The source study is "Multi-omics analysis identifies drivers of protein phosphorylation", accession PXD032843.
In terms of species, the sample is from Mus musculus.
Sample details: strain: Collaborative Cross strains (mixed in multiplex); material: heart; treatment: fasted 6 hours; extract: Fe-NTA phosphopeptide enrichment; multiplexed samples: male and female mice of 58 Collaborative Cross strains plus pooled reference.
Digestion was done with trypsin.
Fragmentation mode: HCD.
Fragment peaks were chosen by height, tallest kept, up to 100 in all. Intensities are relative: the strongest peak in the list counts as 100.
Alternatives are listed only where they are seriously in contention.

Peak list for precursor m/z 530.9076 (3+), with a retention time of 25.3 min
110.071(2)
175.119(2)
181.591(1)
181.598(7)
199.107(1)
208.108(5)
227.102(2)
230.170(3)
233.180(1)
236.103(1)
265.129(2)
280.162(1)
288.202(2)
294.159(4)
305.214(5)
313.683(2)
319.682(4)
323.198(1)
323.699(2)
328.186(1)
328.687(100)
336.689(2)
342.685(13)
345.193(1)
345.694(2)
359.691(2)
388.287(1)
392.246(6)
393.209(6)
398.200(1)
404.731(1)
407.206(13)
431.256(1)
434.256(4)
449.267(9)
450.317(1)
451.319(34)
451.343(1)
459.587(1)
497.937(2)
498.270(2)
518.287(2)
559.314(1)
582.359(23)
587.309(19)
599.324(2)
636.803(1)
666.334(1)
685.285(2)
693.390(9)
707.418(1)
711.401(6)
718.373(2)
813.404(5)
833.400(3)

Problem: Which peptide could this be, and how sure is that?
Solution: [TMTpro]-SGS[Phospho]S[Phospho]PEMK[TMTpro]
Confidence: firm
Not ruled out: n/a

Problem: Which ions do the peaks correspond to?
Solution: cleaved tag 305.214, b(1) 392.246, y(4)^2 404.731, b(2)-18 431.256, b(2) 449.267, y(1) 451.319, b(3)-98 518.287, y(2) 582.359, b(4)-98 685.285, y(3)-18 693.390, y(3) 711.401